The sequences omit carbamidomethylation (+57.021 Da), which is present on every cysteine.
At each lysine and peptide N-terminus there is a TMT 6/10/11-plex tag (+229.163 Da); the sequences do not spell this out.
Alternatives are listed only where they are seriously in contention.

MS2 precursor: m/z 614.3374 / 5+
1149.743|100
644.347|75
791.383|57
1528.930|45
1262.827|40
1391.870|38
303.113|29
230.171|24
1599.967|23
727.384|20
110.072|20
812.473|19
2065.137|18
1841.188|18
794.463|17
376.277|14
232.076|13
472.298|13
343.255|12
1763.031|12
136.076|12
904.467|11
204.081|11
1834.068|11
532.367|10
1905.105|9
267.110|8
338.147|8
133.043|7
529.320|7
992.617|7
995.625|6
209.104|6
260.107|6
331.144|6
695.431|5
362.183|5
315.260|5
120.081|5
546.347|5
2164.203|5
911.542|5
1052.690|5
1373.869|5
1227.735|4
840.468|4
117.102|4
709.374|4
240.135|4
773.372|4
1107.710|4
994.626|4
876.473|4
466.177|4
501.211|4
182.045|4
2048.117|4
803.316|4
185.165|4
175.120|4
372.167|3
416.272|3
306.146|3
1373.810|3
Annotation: 376.277 is y(1); 532.367 is y(3); 695.431 is y(4); 1052.690 is y(5); 1149.743 is y(6); 1262.827 is y(7); 1391.870 is y(8); 1528.930 is y(9); 1599.967 is y(10); 1763.031 is y(11); 1834.068 is y(12); 1905.105 is y(13); 2065.137 is y(14); 2164.203 is y(15); 343.255 is b(1); 472.298 is b(2); 529.320 is b(3); 644.347 is b(4); 791.383 is b(5); 904.467 is b(6); 1373.869 is y(8)-H2O; 2048.117 is y(14)-NH3; 727.384 is b(5)-CH4SO; 773.372 is b(5)-H2O; 840.468 is b(6)-CH4SO; 315.260 is a(1); 876.473 is a(6); 204.081 is int(CA-CO); 209.104 is int(AH); 232.076 is int(CA); 260.107 is int(VC); 267.110 is int(HE); 303.113 is int(CAA); 306.146 is int(AAY); 331.144 is int(VCA); 338.147 is int(AHE); 372.167 is int(YAH); 466.177 is int(CAAY); 501.211 is int(YAHE); 110.072 is imm. H; 133.043 is imm. C(cam); 136.076 is imm. Y; 230.171 is intact tag
Best candidate: IEGDM[Oxidation]IVCAAYAHELPKYGVK
Confidence: 99%
Calculated mass: 3066.6491 Da; Precursor error: +0.5 ppm; Matched intensity: 84%; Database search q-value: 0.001; From protein: Large ribosomal subunit protein uL18 (RPL5, P46777); Residues: 69-89; Measured neutral mass: 3066.651 Da

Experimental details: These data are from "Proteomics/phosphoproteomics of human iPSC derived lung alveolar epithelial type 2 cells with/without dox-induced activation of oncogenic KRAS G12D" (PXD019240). Species of origin: Homo sapiens. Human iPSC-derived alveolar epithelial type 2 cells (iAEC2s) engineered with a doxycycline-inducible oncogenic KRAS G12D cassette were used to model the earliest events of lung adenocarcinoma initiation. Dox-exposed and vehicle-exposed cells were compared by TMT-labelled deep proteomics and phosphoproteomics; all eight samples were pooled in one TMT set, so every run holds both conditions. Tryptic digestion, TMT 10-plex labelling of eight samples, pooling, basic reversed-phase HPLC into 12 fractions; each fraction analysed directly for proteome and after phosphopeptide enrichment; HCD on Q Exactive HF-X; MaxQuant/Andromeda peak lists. Conditions of this sample: strain: iPSC line with NKX2-1 GFP and SFTPC tdTomato reporters; material: iPSC-derived alveolar epithelial type 2 cells; genotype: doxycycline-inducible KRAS G12D in AAVS1; extract: whole proteome; tmt mix: doxycycline vs vehicle. Digestion was done with trypsin. Data were collected on Q Exactive HF-X. Fragment peaks have been charge-reduced to 1+ wherever their charge could be determined.